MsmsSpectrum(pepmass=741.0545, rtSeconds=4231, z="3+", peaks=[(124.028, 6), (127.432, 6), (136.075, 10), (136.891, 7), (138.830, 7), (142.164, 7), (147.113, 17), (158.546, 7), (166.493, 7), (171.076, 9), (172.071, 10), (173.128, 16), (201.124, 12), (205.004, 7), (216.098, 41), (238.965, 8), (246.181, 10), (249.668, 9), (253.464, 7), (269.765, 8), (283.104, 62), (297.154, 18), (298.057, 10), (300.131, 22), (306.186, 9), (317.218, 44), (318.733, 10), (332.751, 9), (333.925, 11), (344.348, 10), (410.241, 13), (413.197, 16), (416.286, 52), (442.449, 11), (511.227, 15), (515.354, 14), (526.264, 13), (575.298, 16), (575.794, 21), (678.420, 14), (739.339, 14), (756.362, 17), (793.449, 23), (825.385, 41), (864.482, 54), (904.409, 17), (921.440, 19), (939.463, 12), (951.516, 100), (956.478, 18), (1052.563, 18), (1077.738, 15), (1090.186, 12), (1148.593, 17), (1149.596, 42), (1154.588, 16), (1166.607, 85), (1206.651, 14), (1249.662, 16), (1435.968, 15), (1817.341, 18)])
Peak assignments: imm. Y 136.075 | y_1 147.113 | b_2 172.071 | int. IS-CO 173.128 | int. IS 201.124 | int. TN 216.098 | y_2 246.181 | y_5-NH3²⁺ 249.668 | b_3-NH3 283.104 | b_3 300.131 | y_3 317.218 | y_4 416.286 | b_5-H2O 511.227 | y_5 515.354 | y_11-NH3²⁺ 575.298 | y_11-NH3²⁺ isotope 575.794 | y_6 678.420 | b_7-NH3 739.339 | b_7 756.362 | y_7 793.449 | b_8-H2O 825.385 | y_8 864.482 | y_9 951.516 | b_9 956.478 | y_10 1052.563 | y_11-H2O 1148.593 | y_11 1166.607
Interpretation: NGQQTNISLVNTSADYVVAVK
Chance of being right: 0.99
Lower-ranked matches: none in contention
Chemical formula: C95H157N27O34
Theoretical neutral mass: 2220.1386 Da
Mass error: +1.4 ppm
Matched intensity: 65%
Backbone bonds with an ion: 15 of 20
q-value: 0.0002
Taxon: Candidatus Thiodictyon
Order not fixed by the main ion series: N1-G2, Q4-I7, S8-L9

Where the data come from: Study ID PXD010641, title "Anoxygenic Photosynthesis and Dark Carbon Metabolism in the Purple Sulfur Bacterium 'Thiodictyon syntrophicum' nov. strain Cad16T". Source species: Candidatus Thiodictyon syntrophicum str. Cad16. The sample: strain: Cad16T; genome: GCA_002813775.1; material: cells from in situ dialysis bag culture; medium: autotrophic Pfennig's medium II; setting: Lake Cadagno chemocline, in situ. The proteins underwent trypsin digestion. These are HCD spectra acquired on Q Exactive.